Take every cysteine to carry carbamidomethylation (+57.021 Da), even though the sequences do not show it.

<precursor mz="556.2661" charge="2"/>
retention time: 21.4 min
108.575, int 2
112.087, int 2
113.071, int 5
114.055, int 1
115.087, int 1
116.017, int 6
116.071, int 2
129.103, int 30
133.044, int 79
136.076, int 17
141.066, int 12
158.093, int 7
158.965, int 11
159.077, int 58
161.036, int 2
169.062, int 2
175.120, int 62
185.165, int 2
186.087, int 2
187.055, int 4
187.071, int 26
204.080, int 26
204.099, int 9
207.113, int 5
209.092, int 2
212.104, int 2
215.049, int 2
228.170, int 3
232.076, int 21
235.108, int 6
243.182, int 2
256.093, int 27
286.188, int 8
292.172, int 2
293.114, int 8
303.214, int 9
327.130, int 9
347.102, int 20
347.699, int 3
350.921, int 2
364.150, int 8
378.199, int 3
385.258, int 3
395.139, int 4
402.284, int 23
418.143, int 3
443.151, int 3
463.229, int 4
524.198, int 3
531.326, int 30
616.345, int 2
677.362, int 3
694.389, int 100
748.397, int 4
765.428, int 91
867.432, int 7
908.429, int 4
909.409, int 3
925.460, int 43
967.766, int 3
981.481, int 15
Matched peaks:
694.389 → y5
765.428 → y6
133.044 → Imm-C(cam)
175.120 → y1
159.077 → a2
925.460 → y7
531.326 → y4
204.080 → AC-CO internal
187.071 → b2
402.284 → y3
232.076 → AC internal
347.102 → b3
136.076 → Imm-Y
303.214 → y2
364.150 → AYE internal
286.188 → y2-NH3
293.114 → YE internal
158.093 → y1-NH3
235.108 → AY internal
207.113 → AY-CO internal
908.429 → y7-NH3
748.397 → y6-NH3
463.229 → y7^2
395.139 → CAY internal
347.699 → y5^2
385.258 → y3-NH3
228.170 → VK internal
418.143 → b4
677.362 → y5-NH3
169.062 → b2-H2O
112.087 → Imm-R-NH3
First choice: DACAYEVKR, 0.99
Modified residues: only the fixed ones
Chemical formula: C46H74N14O16S
Precursor mass error: +4.4 ppm
Cleavages seen: 7 of 8
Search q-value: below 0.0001
Order not shown by the fragments: D1-A2

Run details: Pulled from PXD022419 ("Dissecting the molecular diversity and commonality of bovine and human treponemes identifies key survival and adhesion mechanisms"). Sample details: material: cell pellet. The protease used was trypsin. Measurements were performed with Q Exactive as the instrument.